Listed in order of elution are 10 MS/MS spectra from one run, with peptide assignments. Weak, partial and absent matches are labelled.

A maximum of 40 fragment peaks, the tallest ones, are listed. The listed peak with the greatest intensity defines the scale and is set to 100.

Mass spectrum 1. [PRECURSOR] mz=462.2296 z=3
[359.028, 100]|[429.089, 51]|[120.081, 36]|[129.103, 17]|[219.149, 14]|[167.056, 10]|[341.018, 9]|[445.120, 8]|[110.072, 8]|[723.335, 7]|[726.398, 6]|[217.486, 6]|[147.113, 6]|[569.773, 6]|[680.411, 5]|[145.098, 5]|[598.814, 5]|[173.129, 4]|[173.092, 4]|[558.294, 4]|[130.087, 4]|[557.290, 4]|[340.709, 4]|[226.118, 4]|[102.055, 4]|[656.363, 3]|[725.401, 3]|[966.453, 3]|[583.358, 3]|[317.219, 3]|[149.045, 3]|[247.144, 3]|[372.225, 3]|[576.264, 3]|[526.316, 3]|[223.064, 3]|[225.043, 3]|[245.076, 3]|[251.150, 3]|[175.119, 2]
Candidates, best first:
1) FVTADKFDENAK (prob. 90%)
Error: -0.1 ppm | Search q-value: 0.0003 | Protein's organism: Homo sapiens | Observed mass: 1383.667 Da
Peak annotations: immonium E = 102.06, immonium F = 120.08, y1-H2O = 129.10, y1-NH3 = 130.09, y1 = 147.11, a2 = 219.15, b2 = 247.14, y10^2 = 569.77, y5 = 576.26, y6 = 723.34, y8 = 966.45

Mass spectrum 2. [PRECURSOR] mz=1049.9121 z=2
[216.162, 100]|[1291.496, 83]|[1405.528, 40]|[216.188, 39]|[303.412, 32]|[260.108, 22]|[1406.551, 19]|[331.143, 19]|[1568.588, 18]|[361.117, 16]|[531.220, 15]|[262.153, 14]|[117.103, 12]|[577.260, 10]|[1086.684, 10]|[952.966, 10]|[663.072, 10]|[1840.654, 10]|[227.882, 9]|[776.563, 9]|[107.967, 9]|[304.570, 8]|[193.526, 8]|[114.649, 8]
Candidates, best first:
1) VC[Carbamidomethyl]AEAYNPDEEEDDAESR (prob. 90%)
Error: +1.3 ppm | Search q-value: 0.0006 | Protein's organism: Homo sapiens | Observed mass: 2097.810 Da
Peak annotations: b2 = 260.11, y2 = 262.15, b3 = 331.14, C[Carbamidomethyl]AE internal = 361.12, b5 = 531.22, y5 = 577.26, y11 = 1291.50, y12 = 1405.53, y13 = 1568.59

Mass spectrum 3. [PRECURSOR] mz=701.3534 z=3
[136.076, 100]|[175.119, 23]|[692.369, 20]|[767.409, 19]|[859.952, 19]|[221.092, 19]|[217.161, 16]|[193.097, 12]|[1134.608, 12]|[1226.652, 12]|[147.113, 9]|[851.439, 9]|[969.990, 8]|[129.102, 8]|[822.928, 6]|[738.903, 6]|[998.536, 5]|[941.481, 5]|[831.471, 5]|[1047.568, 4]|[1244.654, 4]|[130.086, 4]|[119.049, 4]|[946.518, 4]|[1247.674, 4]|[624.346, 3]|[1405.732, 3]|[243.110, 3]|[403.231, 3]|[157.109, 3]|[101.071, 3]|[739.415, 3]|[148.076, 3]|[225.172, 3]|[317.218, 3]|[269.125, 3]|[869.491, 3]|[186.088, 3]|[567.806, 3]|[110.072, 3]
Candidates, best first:
1) YGYGQGAGTLSTDKGESLGIK (prob. 99%)
Error: +2.7 ppm | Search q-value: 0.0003 | Protein's organism: Homo sapiens | Observed mass: 2101.038 Da
Peak annotations: immonium Q = 101.07, y1-H2O = 129.10, y1-NH3 = 130.09, immonium Y = 136.08, y1 = 147.11, GQ internal = 186.09, a2 = 193.10, b2 = 221.09, GQG internal = 243.11, y3 = 317.22, y11^2 = 567.81, y12^2 = 624.35, y15^2 = 738.90, y16^2 = 767.41, y17-NH3^2 = 822.93, y18-NH3^2 = 851.44, y18^2 = 859.95, y19^2 = 941.48, y9 = 946.52, y20^2 = 969.99, y10 = 1047.57, y11 = 1134.61, y12 = 1247.67

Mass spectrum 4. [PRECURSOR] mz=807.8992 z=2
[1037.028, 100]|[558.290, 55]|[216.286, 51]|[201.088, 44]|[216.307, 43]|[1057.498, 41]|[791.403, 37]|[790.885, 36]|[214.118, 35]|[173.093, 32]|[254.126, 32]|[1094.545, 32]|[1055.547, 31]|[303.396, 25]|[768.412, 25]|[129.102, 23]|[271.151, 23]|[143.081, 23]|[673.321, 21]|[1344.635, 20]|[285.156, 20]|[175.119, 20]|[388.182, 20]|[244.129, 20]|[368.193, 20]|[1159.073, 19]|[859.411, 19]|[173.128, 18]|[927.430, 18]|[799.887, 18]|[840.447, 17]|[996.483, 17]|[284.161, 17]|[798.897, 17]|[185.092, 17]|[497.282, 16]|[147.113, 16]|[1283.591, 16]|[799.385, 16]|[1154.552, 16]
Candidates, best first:
1) NRPTSISWDGLD[Dehydrated]SGK (prob. 30%)
2) NRPTSISWDGLDS[Dehydrated]GK (prob. 10%)
Positional isomers that this scan does not fully resolve.
Observed mass: 1613.784 Da
Peak annotations under the best match: y1-H2O = 129.10, y1 = 147.11, b2-NH3 = 254.13, b2 = 271.15, y4 = 388.18, y6 = 558.29, y7 = 673.32, p-H2O^2 = 798.90, p-NH3^2 = 799.39, p-NH3^2 iso1 = 799.89, y8 = 859.41, b9 = 1057.50, y13 = 1344.64

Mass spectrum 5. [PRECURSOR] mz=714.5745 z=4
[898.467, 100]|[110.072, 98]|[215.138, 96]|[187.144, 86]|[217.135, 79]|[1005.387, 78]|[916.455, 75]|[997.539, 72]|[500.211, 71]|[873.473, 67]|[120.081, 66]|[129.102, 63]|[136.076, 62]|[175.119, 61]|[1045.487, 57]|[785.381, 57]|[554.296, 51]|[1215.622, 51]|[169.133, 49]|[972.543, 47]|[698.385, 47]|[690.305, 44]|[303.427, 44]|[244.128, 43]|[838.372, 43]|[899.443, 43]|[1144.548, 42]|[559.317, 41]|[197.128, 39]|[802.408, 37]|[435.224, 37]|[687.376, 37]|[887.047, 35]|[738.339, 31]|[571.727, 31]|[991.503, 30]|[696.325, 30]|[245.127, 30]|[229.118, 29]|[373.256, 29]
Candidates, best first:
1) VPFDAATLHTSTAMAAQHGMD[Dehydrated]DDGTGQK (prob. 10%)
2) VPFDAATLHTSTAMAAQHGMDD[Dehydrated]DGTGQK (prob. 10%)
3) VPFDAATLHTSTAMAAQHGMDDD[Dehydrated]GTGQK (prob. 10%)
4) VPFDAATLHTSTAMAAQHGMDDDGT[Dehydrated]GQK (prob. 5%)
Positional isomers that this scan does not fully resolve.
Observed mass: 2854.269 Da
Peak annotations under the best match: immonium H = 110.07, immonium F = 120.08, y1-H2O = 129.10, a2 = 169.13, b2 = 197.13, y11^2 = 571.73, y26^3 = 887.05, y10 = 1005.39

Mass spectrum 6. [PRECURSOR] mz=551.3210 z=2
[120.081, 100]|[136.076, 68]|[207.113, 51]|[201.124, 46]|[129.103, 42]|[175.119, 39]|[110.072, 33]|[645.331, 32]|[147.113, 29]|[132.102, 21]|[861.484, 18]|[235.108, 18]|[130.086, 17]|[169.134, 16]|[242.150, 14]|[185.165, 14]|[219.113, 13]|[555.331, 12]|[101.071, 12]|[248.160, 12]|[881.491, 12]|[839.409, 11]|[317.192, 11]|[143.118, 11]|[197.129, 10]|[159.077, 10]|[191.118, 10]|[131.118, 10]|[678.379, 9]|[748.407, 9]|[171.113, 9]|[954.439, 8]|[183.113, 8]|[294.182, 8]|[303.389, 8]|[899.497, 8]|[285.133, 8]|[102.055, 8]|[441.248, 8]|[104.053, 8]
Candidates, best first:
1) KPMVVLGSSAL (prob. 80%)
Observed mass: 1100.627 Da
Peak annotations: immonium M = 104.05, y1 = 132.10, b9-H2O^2 = 441.25, b5 = 555.33, b9-H2O = 881.49, b9 = 899.50

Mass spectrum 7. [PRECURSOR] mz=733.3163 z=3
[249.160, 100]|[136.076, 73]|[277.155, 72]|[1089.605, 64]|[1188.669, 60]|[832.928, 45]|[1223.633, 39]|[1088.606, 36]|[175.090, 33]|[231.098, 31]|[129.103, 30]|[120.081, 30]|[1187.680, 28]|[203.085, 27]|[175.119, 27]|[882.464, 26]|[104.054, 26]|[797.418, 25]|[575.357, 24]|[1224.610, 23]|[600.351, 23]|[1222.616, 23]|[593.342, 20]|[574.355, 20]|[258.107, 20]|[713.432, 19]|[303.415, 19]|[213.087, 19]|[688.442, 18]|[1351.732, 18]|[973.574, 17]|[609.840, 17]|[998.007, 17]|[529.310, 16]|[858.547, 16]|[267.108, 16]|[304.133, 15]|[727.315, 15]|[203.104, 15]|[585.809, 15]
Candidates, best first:
1) EHINLGC[Carbamidomethyl]DMDFDIAGPSIR plus a calcium ion in place of two protons (+37.947 Da), site not determined (prob. 40%)
Observed mass: 2196.927 Da
Peak annotations: immonium M = 104.05, immonium F = 120.08, y1 = 175.12, b2 = 267.11, y5 = 529.31, y6 = 600.35, y7 = 713.43, p-H2O^3 = 727.32

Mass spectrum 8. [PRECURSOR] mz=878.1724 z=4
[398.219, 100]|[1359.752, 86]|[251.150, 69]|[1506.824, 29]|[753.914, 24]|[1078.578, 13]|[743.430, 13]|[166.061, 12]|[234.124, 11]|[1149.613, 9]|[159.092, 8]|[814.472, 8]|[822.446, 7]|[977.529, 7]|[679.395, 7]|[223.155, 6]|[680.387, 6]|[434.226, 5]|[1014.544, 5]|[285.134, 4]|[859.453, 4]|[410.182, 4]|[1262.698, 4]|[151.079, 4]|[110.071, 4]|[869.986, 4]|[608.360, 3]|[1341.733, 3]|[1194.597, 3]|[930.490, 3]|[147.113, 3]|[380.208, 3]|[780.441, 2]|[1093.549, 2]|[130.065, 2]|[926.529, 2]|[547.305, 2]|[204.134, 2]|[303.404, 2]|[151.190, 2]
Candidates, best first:
1) WSGPLSLQEVDEQPQHPLHVTYAGAAVDELGK + a calcium ion in place of two protons (+37.947 Da) (site open) (prob. 40%)
Observed mass: 3508.660 Da
Peak annotations: immonium H = 110.07, y1 = 147.11, immonium W = 159.09, y2 = 204.13, b4-H2O = 410.18, y9 = 859.45, y10 = 930.49, y11 = 1093.55, y12 = 1194.60

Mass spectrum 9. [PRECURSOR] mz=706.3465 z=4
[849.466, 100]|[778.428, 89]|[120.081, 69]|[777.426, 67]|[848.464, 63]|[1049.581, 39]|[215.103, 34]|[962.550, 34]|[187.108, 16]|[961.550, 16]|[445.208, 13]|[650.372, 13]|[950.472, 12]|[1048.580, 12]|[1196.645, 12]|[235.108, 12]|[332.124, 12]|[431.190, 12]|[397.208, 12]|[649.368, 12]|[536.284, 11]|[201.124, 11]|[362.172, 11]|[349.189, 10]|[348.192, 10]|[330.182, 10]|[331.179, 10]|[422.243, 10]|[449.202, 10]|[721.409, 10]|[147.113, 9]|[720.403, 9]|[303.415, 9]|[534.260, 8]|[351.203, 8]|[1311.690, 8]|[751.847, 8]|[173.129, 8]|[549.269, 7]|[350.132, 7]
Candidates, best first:
1) VDTVNHLADELINSGHSDAATIAEW[Oxidation]K (prob. 40%)
Observed mass: 2821.357 Da
Peak annotations: y1 = 147.11, a2 = 187.11, b2 = 215.10, y2-H2O = 331.18, y2 = 349.19, b4-H2O = 397.21, y4 = 549.27, y14^2 = 751.85

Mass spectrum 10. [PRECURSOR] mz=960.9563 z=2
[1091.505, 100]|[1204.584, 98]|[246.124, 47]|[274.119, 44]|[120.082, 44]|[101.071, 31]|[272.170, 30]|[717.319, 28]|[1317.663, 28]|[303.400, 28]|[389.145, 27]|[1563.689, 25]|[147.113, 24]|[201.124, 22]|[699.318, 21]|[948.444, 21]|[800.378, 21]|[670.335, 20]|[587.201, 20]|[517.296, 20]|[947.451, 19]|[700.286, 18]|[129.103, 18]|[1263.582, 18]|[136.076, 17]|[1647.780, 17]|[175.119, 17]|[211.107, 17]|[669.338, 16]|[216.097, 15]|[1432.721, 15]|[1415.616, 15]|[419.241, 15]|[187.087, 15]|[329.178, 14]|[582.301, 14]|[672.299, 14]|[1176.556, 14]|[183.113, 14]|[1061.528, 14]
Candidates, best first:
1) SWDTNLIECNLDQELK (prob. 90%)
Error: +2.4 ppm | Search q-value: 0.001 | Protein's organism: Homo sapiens | Observed mass: 1919.898 Da
Peak annotations: immonium Q = 101.07, y1-H2O = 129.10, y1 = 147.11, TN internal = 216.10, a2 = 246.12, b2 = 274.12, b3 = 389.15, y4 = 517.30, b5-NH3 = 587.20, b6-H2O = 699.32, b6-NH3 = 700.29, b6 = 717.32, y9 = 1091.51, y10 = 1204.58, y11 = 1317.66, y14 = 1647.78

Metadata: The material is from Homo sapiens. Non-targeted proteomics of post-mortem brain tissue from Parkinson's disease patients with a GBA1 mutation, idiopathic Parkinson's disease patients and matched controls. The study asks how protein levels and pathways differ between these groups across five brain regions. The sample: material: brain tissue; clinical group: idiopathic Parkinson's disease. Protease used: trypsin. Acquisition: HCD on Q Exactive HF.